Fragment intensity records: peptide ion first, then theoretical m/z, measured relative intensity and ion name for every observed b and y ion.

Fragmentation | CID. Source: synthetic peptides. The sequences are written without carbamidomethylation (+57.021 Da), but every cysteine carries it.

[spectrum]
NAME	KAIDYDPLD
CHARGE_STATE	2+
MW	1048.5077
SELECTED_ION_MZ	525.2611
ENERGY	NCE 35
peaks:
add_peak(200.139, 1) = b2
add_peak(247.129, 2) = y2
add_peak(296.160, 1) = b5^2
add_peak(313.223, 7) = b3
add_peak(344.182, 22) = y3
add_peak(353.674, 1) = b6^2
add_peak(402.200, 42) = b7^2
add_peak(428.250, 5) = b4
add_peak(458.742, 100) = b8^2
add_peak(459.209, 100) = y4
add_peak(591.314, 36) = b5
add_peak(622.272, 4) = y5
add_peak(706.341, 35) = b6
add_peak(737.299, 9) = y6
add_peak(803.393, 47) = b7
add_peak(850.383, 1) = y7
add_peak(916.477, 56) = b8
add_peak(921.420, 1) = y8

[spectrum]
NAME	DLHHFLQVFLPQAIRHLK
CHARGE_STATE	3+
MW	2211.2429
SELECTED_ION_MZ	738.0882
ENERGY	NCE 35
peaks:
add_peak(229.118, 1) = b2
add_peak(252.122, 1) = b4^2
add_peak(260.197, 3) = y2
add_peak(277.182, 1) = y4^2
add_peak(366.177, 10) = b3
add_peak(369.243, 1) = y6^2
add_peak(382.198, 2) = b6^2
add_peak(397.256, 2) = y3
add_peak(433.272, 1) = y7^2
add_peak(446.227, 16) = b7^2
add_peak(481.798, 20) = y8^2
add_peak(495.761, 21) = b8^2
add_peak(503.236, 6) = b4
add_peak(538.340, 8) = y9^2
add_peak(553.357, 4) = y4
add_peak(569.296, 17) = b9^2
add_peak(611.875, 6) = y10^2
add_peak(625.838, 8) = b10^2
add_peak(650.305, 12) = b5
add_peak(661.409, 6) = y11^2
add_peak(666.441, 10) = y5
add_peak(674.364, 6) = b11^2
add_peak(725.438, 10) = y12^2
add_peak(737.478, 1) = y6
add_peak(738.393, 1) = b12^2
add_peak(763.389, 6) = b6
add_peak(781.980, 28) = y13^2
add_peak(830.454, 4) = b14^2
add_peak(855.514, 58) = y14^2
add_peak(865.537, 8) = y7
add_peak(891.447, 8) = b7
add_peak(908.504, 11) = b15^2
add_peak(924.044, 100) = y15^2
add_peak(962.589, 60) = y8
add_peak(977.034, 9) = b16^2
add_peak(990.516, 12) = b8
add_peak(992.573, 9) = y16^2
add_peak(1033.576, 13) = b17^2
add_peak(1075.673, 6) = y9
add_peak(1137.584, 9) = b9
add_peak(1222.742, 4) = y10
add_peak(1250.668, 11) = b10
add_peak(1321.810, 1) = y11
add_peak(1347.721, 1) = b11
add_peak(1449.869, 1) = y12
add_peak(1475.779, 1) = b12
add_peak(1546.817, 1) = b13
add_peak(1562.953, 1) = y13
add_peak(1659.901, 1) = b14
add_peak(1710.021, 1) = y14

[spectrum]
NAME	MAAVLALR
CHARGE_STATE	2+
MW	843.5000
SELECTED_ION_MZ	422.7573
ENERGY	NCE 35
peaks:
add_peak(175.119, 26) = y1
add_peak(203.085, 33) = b2
add_peak(274.122, 38) = b3
add_peak(286.200, 1) = y5^2
add_peak(288.203, 9) = y2
add_peak(321.719, 5) = y6^2
add_peak(357.237, 5) = y7^2
add_peak(359.240, 40) = y3
add_peak(373.190, 56) = b4
add_peak(472.324, 100) = y4
add_peak(486.274, 22) = b5
add_peak(557.312, 17) = b6
add_peak(571.393, 35) = y5
add_peak(642.430, 94) = y6
add_peak(670.396, 14) = b7
add_peak(713.467, 22) = y7

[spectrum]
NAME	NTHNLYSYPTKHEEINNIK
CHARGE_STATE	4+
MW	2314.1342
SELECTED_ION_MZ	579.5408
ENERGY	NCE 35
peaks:
add_peak(177.082, 1) = b3^2
add_peak(216.098, 1) = b2
add_peak(234.104, 1) = b4^2
add_peak(244.645, 1) = y4^2
add_peak(260.197, 1) = y2
add_peak(290.646, 1) = b5^2
add_peak(301.187, 1) = y5^2
add_peak(332.842, 1) = y8^3
add_peak(353.157, 1) = b3
add_peak(372.177, 2) = b6^2
add_peak(374.240, 1) = y3
add_peak(375.540, 1) = y9^3
add_peak(409.223, 1) = y10^3
add_peak(415.693, 1) = b7^2
add_peak(430.230, 1) = y7^2
add_peak(440.551, 1) = b11^3
add_peak(441.574, 28) = y11^3
add_peak(467.200, 2) = b4
add_peak(486.237, 1) = b12^3
add_peak(488.283, 7) = y4
add_peak(495.928, 8) = y12^3
add_peak(497.225, 4) = b8^2
add_peak(498.759, 2) = y8^2
add_peak(529.251, 3) = b13^3
add_peak(545.751, 1) = b9^2
add_peak(572.266, 2) = b14^3
add_peak(580.284, 1) = b5
add_peak(596.275, 1) = b10^2
add_peak(601.367, 2) = y5
add_peak(613.330, 4) = y10^2
add_peak(647.974, 1) = b16^3
add_peak(655.002, 3) = y16^3
add_peak(660.323, 1) = b11^2
add_peak(661.857, 100) = y11^2
add_peak(685.989, 2) = b17^3
add_peak(723.684, 2) = b18^3
add_peak(728.852, 1) = b12^2
add_peak(730.409, 3) = y6
add_peak(734.371, 2) = y18^3
add_peak(743.347, 15) = b6
add_peak(743.388, 15) = y12^2
add_peak(786.904, 32) = y13^2
add_peak(793.373, 1) = b13^2
add_peak(830.379, 6) = b7
add_peak(859.452, 2) = y7
add_peak(868.436, 3) = y14^2
add_peak(914.437, 1) = b15^2
add_peak(924.978, 1) = y15^2
add_peak(971.458, 1) = b16^2
add_peak(993.442, 2) = b8
add_peak(996.511, 3) = y8
add_peak(1090.495, 1) = b9
add_peak(1124.606, 1) = y9
add_peak(1191.543, 1) = b10
add_peak(1319.638, 1) = b11
add_peak(1322.706, 1) = y11

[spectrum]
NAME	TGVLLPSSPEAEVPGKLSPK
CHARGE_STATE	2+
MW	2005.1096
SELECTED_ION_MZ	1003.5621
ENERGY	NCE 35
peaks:
add_peak(331.198, 2) = y3
add_peak(371.229, 6) = b4
add_peak(444.282, 2) = y4
add_peak(484.313, 11) = b5
add_peak(513.303, 1) = y10^2
add_peak(572.377, 1) = y5
add_peak(581.366, 1) = b6
add_peak(626.351, 1) = y12^2
add_peak(629.398, 1) = y6
add_peak(668.398, 1) = b7
add_peak(669.867, 1) = y13^2
add_peak(713.383, 1) = y14^2
add_peak(726.451, 34) = y7
add_peak(755.430, 6) = b8
add_peak(761.909, 53) = y15^2
add_peak(781.925, 1) = b16^2
add_peak(818.451, 19) = y16^2
add_peak(825.519, 10) = y8
add_peak(838.467, 1) = b17^2
add_peak(852.483, 1) = b9
add_peak(874.993, 8) = y17^2
add_peak(881.983, 1) = b18^2
add_peak(924.527, 2) = y18^2
add_peak(930.509, 1) = b19^2
add_peak(953.038, 1) = y19^2
add_peak(954.562, 3) = y9
add_peak(981.525, 3) = b10
add_peak(1025.599, 4) = y10
add_peak(1052.562, 1) = b11
add_peak(1154.642, 1) = y11
add_peak(1181.605, 3) = b12
add_peak(1251.694, 33) = y12
add_peak(1280.673, 14) = b13
add_peak(1338.726, 6) = y13
add_peak(1377.726, 1) = b14
add_peak(1425.758, 4) = y14
add_peak(1434.747, 1) = b15
add_peak(1522.811, 100) = y15
add_peak(1562.842, 1) = b16
add_peak(1635.895, 3) = y16
add_peak(1675.927, 2) = b17
add_peak(1762.958, 3) = b18
add_peak(1860.011, 1) = b19

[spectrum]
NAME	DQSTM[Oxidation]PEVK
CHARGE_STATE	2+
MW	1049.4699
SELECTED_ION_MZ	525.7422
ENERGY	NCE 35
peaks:
add_peak(147.113, 1) = y1
add_peak(236.642, 1) = y4^2
add_peak(244.093, 36) = b2
add_peak(246.181, 10) = y2
add_peak(310.160, 5) = y5^2
add_peak(331.125, 9) = b3
add_peak(375.224, 5) = y3
add_peak(404.199, 78) = y7^2
add_peak(432.173, 18) = b4
add_peak(468.229, 89) = y8^2
add_peak(472.277, 100) = y4
add_peak(579.208, 34) = b5
add_peak(619.312, 39) = y5
add_peak(676.261, 14) = b6
add_peak(720.360, 26) = y6
add_peak(805.303, 10) = b7
add_peak(807.392, 89) = y7
add_peak(904.372, 33) = b8

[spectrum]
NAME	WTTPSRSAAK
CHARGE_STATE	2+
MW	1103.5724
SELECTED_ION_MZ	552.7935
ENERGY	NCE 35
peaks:
add_peak(218.150, 4) = y2
add_peak(266.664, 1) = y5^2
add_peak(288.134, 12) = b2
add_peak(289.187, 3) = y3
add_peak(310.180, 1) = y6^2
add_peak(358.706, 9) = y7^2
add_peak(365.188, 1) = b6^2
add_peak(376.219, 3) = y4
add_peak(389.182, 4) = b3
add_peak(408.704, 1) = b7^2
add_peak(409.230, 52) = y8^2
add_peak(444.222, 2) = b8^2
add_peak(459.754, 16) = y9^2
add_peak(479.741, 4) = b9^2
add_peak(532.320, 4) = y5
add_peak(573.267, 1) = b5
add_peak(619.352, 4) = y6
add_peak(716.405, 100) = y7
add_peak(729.368, 3) = b6
add_peak(816.400, 2) = b7
add_peak(817.453, 65) = y8
add_peak(887.437, 11) = b8
add_peak(918.500, 13) = y9
add_peak(958.474, 31) = b9

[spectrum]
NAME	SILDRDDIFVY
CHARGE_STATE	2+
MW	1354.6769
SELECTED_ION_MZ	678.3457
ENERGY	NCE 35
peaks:
add_peak(201.123, 1) = b2
add_peak(281.150, 9) = y2
add_peak(293.171, 1) = b5^2
add_peak(314.207, 1) = b3
add_peak(408.198, 1) = b7^2
add_peak(428.218, 9) = y3
add_peak(429.234, 3) = b4
add_peak(464.232, 1) = y7^2
add_peak(464.740, 1) = b8^2
add_peak(521.746, 1) = y8^2
add_peak(538.275, 26) = b9^2
add_peak(541.302, 1) = y4
add_peak(585.336, 2) = b5
add_peak(587.809, 100) = b10^2
add_peak(656.329, 1) = y5
add_peak(700.362, 1) = b6
add_peak(771.356, 1) = y6
add_peak(815.389, 3) = b7
add_peak(927.457, 1) = y7
add_peak(928.473, 28) = b8
add_peak(1042.484, 1) = y8
add_peak(1075.542, 40) = b9
add_peak(1155.568, 2) = y9
add_peak(1174.610, 14) = b10

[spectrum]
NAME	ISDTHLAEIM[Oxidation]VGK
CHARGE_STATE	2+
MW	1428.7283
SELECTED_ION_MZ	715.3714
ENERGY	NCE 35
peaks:
add_peak(201.123, 1) = b2
add_peak(204.134, 2) = y2
add_peak(303.203, 10) = y3
add_peak(316.150, 1) = b3
add_peak(334.174, 1) = b6^2
add_peak(382.205, 1) = y7^2
add_peak(417.198, 4) = b4
add_peak(434.214, 1) = b8^2
add_peak(450.238, 14) = y4
add_peak(490.756, 1) = b9^2
add_peak(507.276, 22) = y9^2
add_peak(554.257, 33) = b5
add_peak(557.800, 41) = y10^2
add_peak(563.322, 26) = y5
add_peak(564.274, 8) = b10^2
add_peak(613.808, 1) = b11^2
add_peak(615.313, 24) = y11^2
add_peak(642.319, 1) = b12^2
add_peak(658.829, 33) = y12^2
add_peak(667.341, 58) = b6
add_peak(692.365, 30) = y6
add_peak(738.378, 20) = b7
add_peak(763.402, 100) = y7
add_peak(867.421, 32) = b8
add_peak(876.486, 70) = y8
add_peak(980.505, 24) = b9
add_peak(1013.545, 24) = y9
add_peak(1114.593, 5) = y10
add_peak(1127.540, 19) = b10
add_peak(1226.609, 19) = b11
add_peak(1229.620, 4) = y11
add_peak(1283.630, 10) = b12
add_peak(1316.651, 1) = y12

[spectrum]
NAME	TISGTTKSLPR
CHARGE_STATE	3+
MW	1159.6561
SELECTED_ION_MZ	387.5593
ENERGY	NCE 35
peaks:
add_peak(136.589, 1) = y2^2
add_peak(175.119, 1) = y1
add_peak(193.132, 1) = y3^2
add_peak(215.139, 9) = b2
add_peak(236.648, 1) = y4^2
add_peak(272.172, 1) = y2
add_peak(300.695, 1) = y5^2
add_peak(302.171, 1) = b3
add_peak(345.195, 1) = b7^2
add_peak(351.219, 1) = y6^2
add_peak(359.193, 1) = b4
add_peak(385.256, 1) = y3
add_peak(401.743, 1) = y7^2
add_peak(430.253, 1) = y8^2
add_peak(445.253, 1) = b9^2
add_peak(460.240, 1) = b5
add_peak(472.288, 1) = y4
add_peak(473.769, 100) = y9^2
add_peak(530.311, 2) = y10^2
add_peak(561.288, 1) = b6
add_peak(600.383, 1) = y5
add_peak(689.383, 1) = b7
add_peak(701.430, 1) = y6
add_peak(776.415, 1) = b8

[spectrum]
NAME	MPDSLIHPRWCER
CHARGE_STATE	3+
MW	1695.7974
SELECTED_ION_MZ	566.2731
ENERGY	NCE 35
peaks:
add_peak(175.119, 2) = y1
add_peak(229.101, 1) = b2
add_peak(232.600, 1) = y3^2
add_peak(304.162, 2) = y2
add_peak(325.639, 1) = y4^2
add_peak(344.127, 3) = b3
add_peak(431.159, 2) = b4
add_peak(446.223, 1) = b8^2
add_peak(452.216, 10) = y6^2
add_peak(520.746, 12) = y7^2
add_peak(544.244, 8) = b5
add_peak(577.288, 11) = y8^2
add_peak(617.313, 1) = b10^2
add_peak(633.830, 7) = y9^2
add_peak(650.271, 2) = y4
add_peak(657.328, 3) = b6
add_peak(677.346, 19) = y10^2
add_peak(697.329, 1) = b11^2
add_peak(734.859, 36) = y11^2
add_peak(761.850, 4) = b12^2
add_peak(783.386, 100) = y12^2
add_peak(794.387, 3) = b7
add_peak(806.373, 1) = y5
add_peak(891.439, 1) = b8
add_peak(903.425, 1) = y6
add_peak(1047.540, 1) = b9
add_peak(1153.568, 1) = y8

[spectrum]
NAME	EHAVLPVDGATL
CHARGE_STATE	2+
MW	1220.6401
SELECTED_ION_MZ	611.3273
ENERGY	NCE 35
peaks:
add_peak(233.150, 14) = y2
add_peak(267.109, 2) = b2
add_peak(304.187, 1) = y3
add_peak(324.179, 1) = b6^2
add_peak(338.146, 2) = b3
add_peak(361.208, 1) = y4
add_peak(373.713, 1) = b7^2
add_peak(431.227, 1) = b8^2
add_peak(437.214, 8) = b4
add_peak(459.738, 5) = b9^2
add_peak(476.235, 6) = y5
add_peak(495.256, 28) = b10^2
add_peak(545.780, 100) = b11^2
add_peak(550.298, 43) = b5
add_peak(575.304, 4) = y6
add_peak(647.351, 1) = b6
add_peak(672.356, 43) = y7
add_peak(746.420, 14) = b7
add_peak(785.440, 8) = y8
add_peak(861.446, 6) = b8
add_peak(884.509, 1) = y9
add_peak(918.468, 2) = b9
add_peak(955.546, 1) = y10
add_peak(989.505, 31) = b10
add_peak(1090.553, 3) = b11

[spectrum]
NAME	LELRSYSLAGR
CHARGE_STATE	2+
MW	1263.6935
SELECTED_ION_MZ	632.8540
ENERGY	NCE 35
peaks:
add_peak(232.140, 1) = y2
add_peak(243.134, 1) = b2
add_peak(252.150, 1) = y5^2
add_peak(300.179, 1) = b5^2
add_peak(303.178, 1) = y3
add_peak(356.218, 1) = b3
add_peak(377.198, 1) = y7^2
add_peak(416.262, 1) = y4
add_peak(425.227, 1) = b7^2
add_peak(455.249, 1) = y8^2
add_peak(481.769, 1) = b8^2
add_peak(503.294, 5) = y5
add_peak(511.791, 100) = y9^2
add_peak(512.319, 100) = b4
add_peak(517.287, 1) = b9^2
add_peak(545.798, 1) = b10^2
add_peak(576.312, 1) = y10^2
add_peak(599.351, 1) = b5
add_peak(666.357, 2) = y6
add_peak(753.389, 9) = y7
add_peak(762.414, 1) = b6
add_peak(849.446, 1) = b7
add_peak(909.490, 1) = y8
add_peak(962.531, 3) = b8
add_peak(1022.574, 1) = y9
add_peak(1033.568, 3) = b9
add_peak(1090.589, 3) = b10
add_peak(1151.617, 1) = y10

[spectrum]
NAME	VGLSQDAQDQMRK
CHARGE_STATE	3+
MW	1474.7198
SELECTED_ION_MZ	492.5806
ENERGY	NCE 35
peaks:
add_peak(147.113, 1) = y1
add_peak(157.097, 3) = b2
add_peak(270.181, 4) = b3
add_peak(281.660, 1) = y4^2
add_peak(303.214, 1) = y2
add_peak(339.174, 2) = y5^2
add_peak(357.213, 2) = b4
add_peak(403.203, 1) = y6^2
add_peak(438.721, 8) = y7^2
add_peak(485.272, 1) = b5
add_peak(560.264, 12) = y9^2
add_peak(562.313, 1) = y4
add_peak(600.299, 2) = b6
add_peak(603.780, 74) = y10^2
add_peak(660.322, 60) = y11^2
add_peak(665.314, 1) = b12^2
add_peak(671.336, 1) = b7
add_peak(677.340, 1) = y5
add_peak(688.833, 100) = y12^2
add_peak(799.394, 1) = b8
add_peak(805.398, 1) = y6
add_peak(876.436, 1) = y7
add_peak(914.421, 1) = b9